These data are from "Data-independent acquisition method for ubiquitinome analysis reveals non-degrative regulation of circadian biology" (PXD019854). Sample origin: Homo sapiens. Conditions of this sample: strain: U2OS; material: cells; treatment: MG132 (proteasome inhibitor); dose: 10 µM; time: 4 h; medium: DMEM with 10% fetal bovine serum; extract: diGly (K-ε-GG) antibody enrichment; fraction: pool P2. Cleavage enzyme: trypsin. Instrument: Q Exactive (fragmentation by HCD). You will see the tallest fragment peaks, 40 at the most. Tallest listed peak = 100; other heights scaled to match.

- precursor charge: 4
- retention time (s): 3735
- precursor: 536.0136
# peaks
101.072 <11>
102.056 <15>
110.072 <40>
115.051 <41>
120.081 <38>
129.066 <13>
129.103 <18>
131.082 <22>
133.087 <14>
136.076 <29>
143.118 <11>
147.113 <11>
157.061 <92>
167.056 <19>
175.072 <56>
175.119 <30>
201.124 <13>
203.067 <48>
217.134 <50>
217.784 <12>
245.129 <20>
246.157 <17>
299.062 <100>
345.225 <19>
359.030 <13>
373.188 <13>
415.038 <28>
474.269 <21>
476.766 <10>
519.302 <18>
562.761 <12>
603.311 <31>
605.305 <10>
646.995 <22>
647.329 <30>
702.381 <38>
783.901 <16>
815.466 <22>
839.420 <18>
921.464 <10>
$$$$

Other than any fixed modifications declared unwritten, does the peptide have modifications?
Yes, the peptide is modified: a diglycine remnant of ubiquitin on K6.

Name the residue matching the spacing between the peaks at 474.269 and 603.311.
Gap 129.042: glutamate (E), residue mass 129.043.

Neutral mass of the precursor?
Using (m/z − 1.00728) × 4, the mass is 2140.025 Da.

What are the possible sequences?
SDPFQK[GG]EQDHLVEEVAR
Estimated probability: 99%

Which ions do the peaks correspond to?
m/z 101.072: immonium Q
m/z 102.056: immonium E
m/z 110.072: immonium H
m/z 120.081: immonium F
m/z 175.072: a2
m/z 175.119: y1
m/z 203.067: b2
m/z 217.134: int(PF-CO)
m/z 245.129: int(PF)
m/z 246.157: y2
m/z 345.225: y3
m/z 373.188: int(PFQ)
m/z 474.269: y4
m/z 476.766: y8++
m/z 603.311: y5
m/z 646.995: y15+++
m/z 647.329: y15+++ iso1
m/z 702.381: y6
m/z 783.901: y12++
m/z 815.466: y7
m/z 839.420: y13-NH3++
m/z 921.464: y14++

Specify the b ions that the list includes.
b2.

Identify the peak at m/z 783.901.
Peak at m/z 783.901, assigned y12++: the last 12 residues (KEQDHLVEEVAR), charge 2+.